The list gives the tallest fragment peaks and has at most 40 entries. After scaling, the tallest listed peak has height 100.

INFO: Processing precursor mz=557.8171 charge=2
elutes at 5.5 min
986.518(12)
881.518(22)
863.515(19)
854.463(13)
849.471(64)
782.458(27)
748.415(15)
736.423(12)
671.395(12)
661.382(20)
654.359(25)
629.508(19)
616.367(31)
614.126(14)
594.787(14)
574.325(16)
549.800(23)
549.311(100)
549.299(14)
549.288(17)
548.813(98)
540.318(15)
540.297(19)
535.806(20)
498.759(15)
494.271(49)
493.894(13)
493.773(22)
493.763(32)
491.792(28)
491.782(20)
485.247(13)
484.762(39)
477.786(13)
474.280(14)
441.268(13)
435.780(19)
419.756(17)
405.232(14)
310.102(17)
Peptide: KHTSSLKVTN
Match probability: 99%
Calculated monoisotopic mass: 1113.6142 Da; Mass error: +4.9 ppm; Cleavages seen: 8 of 9; Protein match: Delta-1-pyrroline-5-carboxylate dehydrogenase, mitochondrial (Aldh4a1, Q8CHT0); Taxon: Mus musculus; Observed mass: 1113.620 Da; Order taken from the database: S5-L6
Matched peaks: b8++ 441.268, y9-H2O++ 484.762, y9-NH3++ 485.247, b9++ 491.792, y9++ 493.763, p-H2O++ 548.813, p-NH3++ 549.299, p-H2O++ M+1 549.311, b6+ 654.359, y6+ 661.382, y7+ 748.415, b7+ 782.458, y8+ 849.471, b8-H2O+ 863.515, b8+ 881.518, y9+ 986.518

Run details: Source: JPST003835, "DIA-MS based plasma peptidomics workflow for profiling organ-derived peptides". The biological source of the sample is Mus musculus. These are peptides measured without any protease digest. Instrument for these spectra: timsTOF HT.